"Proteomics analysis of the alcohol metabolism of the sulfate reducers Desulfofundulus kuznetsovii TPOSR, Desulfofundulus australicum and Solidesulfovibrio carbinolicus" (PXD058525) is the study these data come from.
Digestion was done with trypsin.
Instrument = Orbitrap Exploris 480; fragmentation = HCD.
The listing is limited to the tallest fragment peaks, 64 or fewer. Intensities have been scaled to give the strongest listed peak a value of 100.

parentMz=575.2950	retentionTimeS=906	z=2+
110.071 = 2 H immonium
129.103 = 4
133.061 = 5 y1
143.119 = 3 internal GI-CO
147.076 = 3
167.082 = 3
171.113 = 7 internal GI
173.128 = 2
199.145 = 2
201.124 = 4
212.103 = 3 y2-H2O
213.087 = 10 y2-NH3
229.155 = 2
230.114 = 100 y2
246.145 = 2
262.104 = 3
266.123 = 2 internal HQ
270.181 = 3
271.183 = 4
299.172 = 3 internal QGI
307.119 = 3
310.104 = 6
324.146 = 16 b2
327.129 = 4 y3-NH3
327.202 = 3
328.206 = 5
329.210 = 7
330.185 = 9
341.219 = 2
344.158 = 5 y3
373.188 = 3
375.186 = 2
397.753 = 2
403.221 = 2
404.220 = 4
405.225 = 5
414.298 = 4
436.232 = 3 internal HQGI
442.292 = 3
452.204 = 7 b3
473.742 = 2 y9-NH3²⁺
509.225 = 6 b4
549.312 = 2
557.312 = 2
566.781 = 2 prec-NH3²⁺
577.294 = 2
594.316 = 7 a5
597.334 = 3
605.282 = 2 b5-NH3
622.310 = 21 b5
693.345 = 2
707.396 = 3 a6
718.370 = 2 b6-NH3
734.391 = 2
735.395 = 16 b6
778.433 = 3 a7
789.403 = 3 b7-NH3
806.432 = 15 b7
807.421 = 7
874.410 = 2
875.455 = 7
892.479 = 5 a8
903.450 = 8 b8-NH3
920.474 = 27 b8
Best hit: WHQGIIANPN (prob. 99%)
Mods: none; Elemental formula: C52H76N16O14; Calculated mass: 1148.5727 Da; Intensity explained: 71%; Cleavages seen: 8 of 9; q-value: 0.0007; Observed mass: 1148.575 Da; Order taken from the database: W1-H2